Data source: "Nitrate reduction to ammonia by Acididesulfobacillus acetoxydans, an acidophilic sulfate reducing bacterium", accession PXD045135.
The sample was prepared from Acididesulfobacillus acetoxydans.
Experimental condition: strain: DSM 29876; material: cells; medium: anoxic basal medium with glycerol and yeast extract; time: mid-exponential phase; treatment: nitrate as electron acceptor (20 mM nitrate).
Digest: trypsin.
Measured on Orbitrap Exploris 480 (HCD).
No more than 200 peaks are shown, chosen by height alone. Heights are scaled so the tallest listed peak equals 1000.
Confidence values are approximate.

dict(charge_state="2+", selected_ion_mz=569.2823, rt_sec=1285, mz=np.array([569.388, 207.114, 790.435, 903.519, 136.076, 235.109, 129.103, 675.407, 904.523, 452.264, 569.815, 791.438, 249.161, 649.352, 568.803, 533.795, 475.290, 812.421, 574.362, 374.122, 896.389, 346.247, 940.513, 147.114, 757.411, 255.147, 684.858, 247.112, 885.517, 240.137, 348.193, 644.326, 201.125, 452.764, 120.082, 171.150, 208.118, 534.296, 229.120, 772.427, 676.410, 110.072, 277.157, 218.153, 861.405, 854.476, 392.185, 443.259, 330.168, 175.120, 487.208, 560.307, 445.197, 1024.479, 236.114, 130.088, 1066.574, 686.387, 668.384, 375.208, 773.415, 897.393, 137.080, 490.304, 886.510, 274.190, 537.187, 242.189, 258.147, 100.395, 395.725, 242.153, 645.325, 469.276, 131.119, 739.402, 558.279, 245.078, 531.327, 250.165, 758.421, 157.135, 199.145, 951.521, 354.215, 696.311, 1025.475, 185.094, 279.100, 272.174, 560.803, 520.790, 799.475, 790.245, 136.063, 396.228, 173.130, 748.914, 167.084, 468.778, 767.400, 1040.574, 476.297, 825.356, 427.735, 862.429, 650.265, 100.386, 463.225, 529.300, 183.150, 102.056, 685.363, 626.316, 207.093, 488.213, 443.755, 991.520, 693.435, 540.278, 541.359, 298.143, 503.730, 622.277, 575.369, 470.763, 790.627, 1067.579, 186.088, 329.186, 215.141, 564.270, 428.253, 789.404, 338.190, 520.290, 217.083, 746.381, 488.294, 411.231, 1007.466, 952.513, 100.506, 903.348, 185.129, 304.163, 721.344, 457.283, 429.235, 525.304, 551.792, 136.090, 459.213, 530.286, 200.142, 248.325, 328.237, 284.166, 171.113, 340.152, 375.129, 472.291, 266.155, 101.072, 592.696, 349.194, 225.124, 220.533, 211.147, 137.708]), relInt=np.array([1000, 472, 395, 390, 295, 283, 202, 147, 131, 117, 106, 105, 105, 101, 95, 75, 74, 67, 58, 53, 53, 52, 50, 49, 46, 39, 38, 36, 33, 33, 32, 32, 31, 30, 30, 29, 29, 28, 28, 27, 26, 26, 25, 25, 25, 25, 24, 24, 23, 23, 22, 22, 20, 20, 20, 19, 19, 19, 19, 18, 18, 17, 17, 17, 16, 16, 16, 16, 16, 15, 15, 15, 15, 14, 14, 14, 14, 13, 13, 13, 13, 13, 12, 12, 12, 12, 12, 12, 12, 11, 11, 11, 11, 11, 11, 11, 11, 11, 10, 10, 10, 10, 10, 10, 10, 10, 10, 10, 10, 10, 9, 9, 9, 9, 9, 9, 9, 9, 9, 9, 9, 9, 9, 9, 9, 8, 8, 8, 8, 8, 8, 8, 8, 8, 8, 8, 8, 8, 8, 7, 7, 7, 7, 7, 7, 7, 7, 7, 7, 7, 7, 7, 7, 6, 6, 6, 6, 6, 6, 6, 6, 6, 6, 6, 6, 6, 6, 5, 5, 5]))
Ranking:
  IYDEELKPM | 0.50
Measured neutral mass: 1136.550 Da
Interpreted peaks:
ion	m/z
immonium Y	136.076
a2	249.161
y2	247.112
b2	277.157
y7	861.405
b3	392.185
y8	1024.479
y3	375.208
immonium Y 13C	137.080
a2 13C	250.165
y8 13C	1025.475
b5	650.265
immonium E	102.056
y8-H2O++	503.730
a5	622.277
y6	746.381
y4	488.294